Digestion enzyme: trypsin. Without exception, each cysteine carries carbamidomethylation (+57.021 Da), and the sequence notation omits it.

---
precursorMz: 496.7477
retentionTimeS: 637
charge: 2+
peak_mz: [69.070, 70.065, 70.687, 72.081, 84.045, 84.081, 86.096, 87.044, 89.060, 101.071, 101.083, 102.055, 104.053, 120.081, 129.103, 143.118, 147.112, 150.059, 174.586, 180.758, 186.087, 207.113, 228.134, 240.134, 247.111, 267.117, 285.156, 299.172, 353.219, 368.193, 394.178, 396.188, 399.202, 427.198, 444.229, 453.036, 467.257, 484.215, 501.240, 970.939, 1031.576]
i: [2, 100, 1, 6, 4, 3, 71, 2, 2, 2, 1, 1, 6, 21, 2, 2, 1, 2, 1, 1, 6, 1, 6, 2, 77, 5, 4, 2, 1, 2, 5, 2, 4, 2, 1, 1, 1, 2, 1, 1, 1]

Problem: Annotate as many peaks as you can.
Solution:
  150.06 y1+
  247.11 y2+
  394.18 y3+
  228.13 b3+
  285.16 b4+
  396.19 b5-NH3+
  186.09 internal GQ
  299.17 internal IGQ
  70.07 imm P
  72.08 imm V
  84.05 imm Q-NH3
  86.10 imm L/I
  101.07 imm Q
  104.05 imm M
  120.08 imm F

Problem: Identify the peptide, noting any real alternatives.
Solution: GGIGQVSFPM
Probability: 99%

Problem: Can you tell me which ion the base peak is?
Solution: The peak at m/z 70.065 is imm P: the immonium ion of proline.

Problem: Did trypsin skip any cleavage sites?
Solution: No site was missed.

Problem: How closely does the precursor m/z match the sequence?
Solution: The computed m/z is 496.7471; the error is therefore +1.2 ppm.